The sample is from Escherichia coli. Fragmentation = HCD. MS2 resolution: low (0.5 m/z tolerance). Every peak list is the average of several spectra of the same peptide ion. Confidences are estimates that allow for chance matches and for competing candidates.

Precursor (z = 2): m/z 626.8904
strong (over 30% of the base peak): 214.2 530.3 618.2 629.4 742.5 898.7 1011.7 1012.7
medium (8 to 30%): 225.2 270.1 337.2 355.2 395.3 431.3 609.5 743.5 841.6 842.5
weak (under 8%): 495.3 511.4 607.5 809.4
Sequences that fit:
- QLLGVLVVQQR | 0.99
Mods: none
Molecular formula: C56H101N17O15
Cleavages seen: 7 of 10
Protein match: Phosphoenolpyruvate-dependent phosphotransferase system (ptsP, P37177)
Assignments:
214.2	a2
225.2	b2-NH3
337.2	b3-H2O
355.2	b3
395.3	b4-NH3
431.3	y3
511.4	b5
530.3	y4
607.5	b6-NH3
618.2	p-H2O++
629.4	y5
742.5	y6
743.5	y6 M+1
841.6	y7
842.5	y7 M+1
898.7	y8
1011.7	y9
1012.7	y9 M+1